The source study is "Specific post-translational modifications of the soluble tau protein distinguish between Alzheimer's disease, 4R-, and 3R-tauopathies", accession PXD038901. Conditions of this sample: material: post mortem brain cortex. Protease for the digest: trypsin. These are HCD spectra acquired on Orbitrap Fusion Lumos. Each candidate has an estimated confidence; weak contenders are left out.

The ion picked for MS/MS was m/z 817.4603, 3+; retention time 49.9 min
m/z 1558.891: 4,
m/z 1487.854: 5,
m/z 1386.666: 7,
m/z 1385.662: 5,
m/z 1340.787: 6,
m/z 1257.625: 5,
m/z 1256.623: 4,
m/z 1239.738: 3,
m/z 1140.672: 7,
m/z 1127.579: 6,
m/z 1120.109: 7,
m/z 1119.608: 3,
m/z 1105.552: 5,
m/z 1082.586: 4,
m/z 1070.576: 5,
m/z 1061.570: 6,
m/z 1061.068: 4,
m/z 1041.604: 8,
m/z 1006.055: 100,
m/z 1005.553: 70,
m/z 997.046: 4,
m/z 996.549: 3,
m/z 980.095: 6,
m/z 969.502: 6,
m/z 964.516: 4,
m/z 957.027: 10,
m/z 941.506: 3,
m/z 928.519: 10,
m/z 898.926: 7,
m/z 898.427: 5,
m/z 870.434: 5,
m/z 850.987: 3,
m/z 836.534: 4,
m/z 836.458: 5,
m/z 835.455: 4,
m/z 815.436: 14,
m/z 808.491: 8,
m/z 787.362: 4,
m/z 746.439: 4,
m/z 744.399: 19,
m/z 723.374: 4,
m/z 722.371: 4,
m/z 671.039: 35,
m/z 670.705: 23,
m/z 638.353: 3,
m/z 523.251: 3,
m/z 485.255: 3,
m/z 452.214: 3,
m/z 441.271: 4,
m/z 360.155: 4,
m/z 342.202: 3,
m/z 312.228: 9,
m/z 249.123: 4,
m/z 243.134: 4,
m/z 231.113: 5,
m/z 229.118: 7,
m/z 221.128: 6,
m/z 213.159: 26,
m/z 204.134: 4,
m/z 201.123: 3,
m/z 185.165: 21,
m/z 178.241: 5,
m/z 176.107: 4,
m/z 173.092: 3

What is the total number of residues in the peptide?
The peptide has 23 residues.

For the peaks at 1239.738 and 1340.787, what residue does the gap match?
Here the gap is 101.049, a match for threonine (T) with its residue mass of 101.048.

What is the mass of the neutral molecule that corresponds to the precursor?
2449.359 Da, which is the difference m/z − 1.00728 multiplied by 3.

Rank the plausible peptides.
IVVEPPDAAAFTVVLLAPSRQEK - almost certain

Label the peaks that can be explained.
744.399 [y6], 815.436 [y7], 928.519 [y8], 1041.604 [y9], 1140.672 [y10], 1239.738 [y11], 1340.787 [y12], 1487.854 [y13], 1558.891 [y14], 850.987 [y16++], 957.027 [y18++], 1005.553 [y19++], 1119.608 [y21++], 213.159 [b2], 312.228 [b3], 441.271 [b4], 996.549 [y19-H2O++], 997.046 [y19-NH3++], 1061.068 [y20-H2O++], 1061.570 [y20-NH3++], 185.165 [a2], 201.123 [TV internal], 221.128 [FT-CO internal], 229.118 [VE internal], 231.113 [FT-H2O internal], 249.123 [FT internal], 452.214 [PPDAA internal], 523.251 [PPDAAA internal], 1006.055 [y19++ iso1], 1120.109 [y21++ iso1]

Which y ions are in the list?
y6, y7, y8, y9, y10, y11, y12, y13, y14, y16, y18, y19 and y21.

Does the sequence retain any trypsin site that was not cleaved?
Uncut after R20; total 1.

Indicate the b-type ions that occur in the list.
b2, b3 and b4.

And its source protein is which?
Ras-specific guanine nucleotide-releasing factor 2 (RASGRF2, O14827), residues 554 to 576.